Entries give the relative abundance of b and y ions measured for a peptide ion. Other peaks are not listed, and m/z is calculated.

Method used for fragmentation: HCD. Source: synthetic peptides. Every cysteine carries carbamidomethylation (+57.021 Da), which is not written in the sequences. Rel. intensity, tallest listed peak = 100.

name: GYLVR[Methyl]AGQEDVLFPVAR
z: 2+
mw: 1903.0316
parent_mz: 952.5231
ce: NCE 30
data:
  1462.769: 44  # b13
  1315.700: 19  # b12
  1301.685: 32  # y12
  1230.648: 22  # y11
  1202.616: 10  # b11
  1103.548: 100  # b10
  988.521: 7  # b9
  916.525: 17  # y8
  801.498: 89  # y7
  702.430: 6  # y6
  589.346: 8  # y5
  552.278: 9  # b10++
  442.277: 29  # y4
  334.176: 21  # b3
  221.092: 8  # b2
  175.119: 35  # y1

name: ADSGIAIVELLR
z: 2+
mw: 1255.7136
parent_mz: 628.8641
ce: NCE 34
data:
  1070.657: 8  # y10
  983.625: 10  # y9
  926.603: 9  # y8
  813.519: 100  # y7
  742.482: 40  # y6
  629.398: 46  # y5
  628.330: 2  # b7
  530.330: 15  # y4
  515.246: 7  # b6
  444.209: 11  # b5
  401.287: 10  # y3
  331.125: 19  # b4
  288.203: 5  # y2
  274.103: 5  # b3
  187.071: 16  # b2
  175.119: 11  # y1

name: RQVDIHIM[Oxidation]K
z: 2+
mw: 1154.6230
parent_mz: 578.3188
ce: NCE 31
data:
  1009.525: 2  # b8
  862.489: 60  # b7
  749.405: 80  # b6
  657.375: 25  # y5
  612.346: 37  # b5
  544.291: 9  # y4
  505.266: 51  # b8++
  500.268: 18  # y8++
  499.262: 100  # b4
  431.748: 47  # b7++
  407.232: 28  # y3
  384.235: 2  # b3
  375.206: 94  # b6++
  294.148: 68  # y2
  147.113: 12  # y1

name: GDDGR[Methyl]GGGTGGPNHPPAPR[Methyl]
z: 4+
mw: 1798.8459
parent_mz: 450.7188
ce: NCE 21
data:
  787.333: 2  # b9
  686.285: 3  # b8
  629.264: 2  # b7
  625.269: 3  # b14++
  586.302: 2  # y12++
  581.615: 2  # y18+++
  557.791: 3  # y11++
  551.330: 7  # y5
  543.273: 100  # y17+++
  507.267: 31  # y10++
  504.931: 19  # y16+++
  478.757: 8  # y9++
  454.277: 2  # y4
  450.246: 23  # y8++
  422.681: 1  # b10++
  394.170: 3  # b9++
  372.197: 4  # y11+++
  338.514: 4  # y10+++
  319.507: 2  # y9+++
  300.500: 4  # y8+++
  288.083: 3  # b3
  276.169: 11  # y5++
  173.056: 12  # b2

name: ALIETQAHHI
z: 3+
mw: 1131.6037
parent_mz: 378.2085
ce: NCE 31
data:
  835.406: 54  # y7
  706.363: 100  # y6
  605.315: 14  # y5
  477.257: 49  # y4
  474.749: 21  # y8++
  406.220: 48  # y3
  353.685: 26  # y6++
  269.161: 93  # y2
  185.128: 47  # b2
  132.102: 31  # y1